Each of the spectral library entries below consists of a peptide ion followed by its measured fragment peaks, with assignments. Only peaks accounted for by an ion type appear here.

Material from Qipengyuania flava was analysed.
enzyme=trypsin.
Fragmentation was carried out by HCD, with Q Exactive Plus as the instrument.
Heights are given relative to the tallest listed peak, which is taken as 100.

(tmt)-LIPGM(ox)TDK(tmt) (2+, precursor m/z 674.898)
[230.170,38] (cleaved tag); [315.258,15] (a(1)); [343.253,52] (b(1)); [376.275,29] (y(1)); [428.342,15] (a(2)); [447.234,5] (y(6)++)
[456.337,60] (b(2)); [491.303,9] (y(2)); [575.319,2] (y(3)-NH3); [592.349,5] (y(3)); [642.898,100] (precursor-CH4SO++); [732.411,5] (y(5)-CH4SO)
[829.460,50] (y(6)-CH4SO); [893.457,18] (y(6)); [909.516,4] (b(7)-CH4SO); [942.543,6] (y(7)-CH4SO); [973.529,2] (b(7))
Reliability: confident, 98%

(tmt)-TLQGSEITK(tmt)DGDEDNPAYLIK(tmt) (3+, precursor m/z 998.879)
[169.097,5] (internal PA); [230.169,81] (cleaved tag); [303.223,5] (a(1)); [331.217,27] (b(1)); [376.275,100] (y(1)); [444.303,23] (b(2))
[489.358,49] (y(2)); [572.358,29] (b(3)); [602.442,37] (y(3)); [708.928,15] (b(9)++); [716.420,5] (b(5)); [765.503,24] (y(4))
[766.428,53] (b(10)++); [794.948,5] (b(11)++); [836.541,6] (y(5)); [845.456,18] (b(6)); [852.461,68] (b(12)++); [916.986,14] (b(13)++)
[933.593,41] (y(6)); [958.532,12] (b(7)); [974.498,56] (b(14)++); [992.872,29] (precursor-H2O+++); [1019.060,4] (y(14)++); [1023.009,5] (b(15)-NH3++)
[1031.522,39] (b(15)++); [1047.639,35] (y(7)); [1080.049,13] (b(16)++); [1115.565,20] (b(17)++); [1183.624,6] (y(17)++); [1197.091,21] (b(18)++)
[1212.131,12] (y(18)++); [1253.637,12] (b(19)++); [1276.164,5] (y(19)++); [1291.710,13] (y(9)); [1310.189,4] (b(20)++); [1463.765,18] (y(11))
Reliability: confident, 99%

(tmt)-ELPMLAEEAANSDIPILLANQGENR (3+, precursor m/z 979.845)
[102.055,8] (imm E); [175.119,6] (y(1)); [183.149,23] (internal LP-CO); [186.087,7] (internal AN); [201.086,19] (internal AE); [202.081,10] (internal NS)
[211.143,27] (internal LP); [241.081,4] (internal EE-H2O); [259.092,16] (internal EE); [272.135,3] (y(2)-NH3); [289.161,12] (y(2)); [299.098,4] (internal NSD-H2O)
[312.118,5] (internal AEE-H2O); [314.173,3] (internal LAE); [317.108,6] (internal NSD); [324.227,15] (internal IPI); [330.129,13] (internal AEE); [359.213,9] (b(1))
[388.146,5] (internal ANSD); [401.168,3] (internal AEEA); [437.311,5] (internal IPIL); [444.306,4] (a(2)); [472.296,23] (b(2)); [475.224,10] (y(4))
[603.281,5] (y(5)); [612.837,8] (y(11)++); [700.390,36] (b(4)); [717.326,18] (y(6)); [771.335,3] (y(7)-NH3); [785.480,4] (a(5))
[788.363,32] (y(7)); [813.473,44] (b(5)); [884.512,32] (b(6)); [901.446,24] (y(8)); [1013.553,21] (b(7)); [1014.536,31] (y(9))
[1127.608,5] (y(10)); [1142.594,17] (b(8)); [1207.644,8] (y(11)-NH3); [1213.632,15] (b(9)); [1224.668,100] (y(11)); [1284.670,11] (b(10))
[1337.756,8] (y(12)); [1452.785,7] (y(13)); [1539.813,5] (y(14)); [1583.737,3] (b(13)-NH3); [1600.763,9] (b(13)); [1713.850,4] (b(14))
Reliability: confident, 99%

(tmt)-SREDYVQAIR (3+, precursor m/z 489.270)
[101.071,10] (imm Q); [102.055,2] (imm E); [112.087,5] (imm R-NH3); [136.075,33] (imm Y); [158.092,14] (y(1)-NH3); [175.118,62] (y(1))
[200.102,2] (internal QA); [230.170,35] (cleaved tag); [237.155,10] (b(2)++); [271.176,3] (y(2)-NH3); [288.204,4] (y(2)); [301.676,4] (b(3)++)
[350.187,3] (b(4)-H2O++); [359.190,100] (b(4)++); [359.238,13] (y(3)); [440.719,16] (b(5)++); [456.276,3] (b(2)-NH3); [470.274,5] (y(4)-NH3)
[483.263,4] (precursor-H2O+++); [487.299,25] (y(4)); [554.284,41] (b(7)++); [585.318,5] (b(3)-NH3); [586.369,16] (y(5)); [589.801,24] (b(8)++)
[646.339,5] (b(9)++); [700.344,22] (b(4)-NH3); [749.428,35] (y(6)); [863.404,10] (b(5)-NH3)
Reliability: confident, 99%